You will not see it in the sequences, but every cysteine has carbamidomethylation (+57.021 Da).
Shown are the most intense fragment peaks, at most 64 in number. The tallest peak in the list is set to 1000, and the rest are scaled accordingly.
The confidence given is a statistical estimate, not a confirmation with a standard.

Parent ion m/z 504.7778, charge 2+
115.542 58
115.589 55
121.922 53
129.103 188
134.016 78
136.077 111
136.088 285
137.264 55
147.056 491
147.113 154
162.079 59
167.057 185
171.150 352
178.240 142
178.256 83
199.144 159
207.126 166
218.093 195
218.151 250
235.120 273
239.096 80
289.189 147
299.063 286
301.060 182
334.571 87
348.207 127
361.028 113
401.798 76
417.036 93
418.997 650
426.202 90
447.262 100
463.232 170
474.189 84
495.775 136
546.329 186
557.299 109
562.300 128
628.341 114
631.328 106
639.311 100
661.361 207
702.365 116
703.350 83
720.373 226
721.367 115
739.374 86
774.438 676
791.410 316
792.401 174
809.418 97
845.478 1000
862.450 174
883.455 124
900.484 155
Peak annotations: y1+ 147.11, y2+ 218.15, y3+ 289.19, y5+ 447.26, y6+ 546.33, y7+ 661.36, y8+ 774.44, y9+ 845.48, b2+ 235.12, b3+ 348.21, b4+ 463.23, b5+ 562.30, b7+ 720.37, b8+ 791.41, b9+ 862.45, y1-H2O+ 129.10, b6-H2O+ 631.33, b7-H2O+ 702.37, a1+ 136.09, a2+ 207.13, precursor-H2O++ 495.78
Candidates:
1) (+26)-HAIDVSAAAK [70%]
2) other [30%]
Measured neutral mass: 1007.541 Da

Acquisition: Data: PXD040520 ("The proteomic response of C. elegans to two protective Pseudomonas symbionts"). The sample originates from Caenorhabditis elegans. The study asks how two protective Pseudomonas isolates from the natural C. elegans microbiota change the host proteome. Wild-type worms were raised on peptone-free medium plates with lawns of P. lurida MYb11, P. fluorescens MYb115 or the control E. coli OP50, and were harvested as young adults, with four biological replicates per diet. Sample conditions: material: whole body; genotype: wild type; treatment: Pseudomonas lurida MYb11; time: 12 h post L4 (young adult); medium: peptone-free medium plates. The protein sample was treated with trypsin for digestion. The mass spectrometer used was Orbitrap Fusion Lumos, with HCD as the fragmentation method.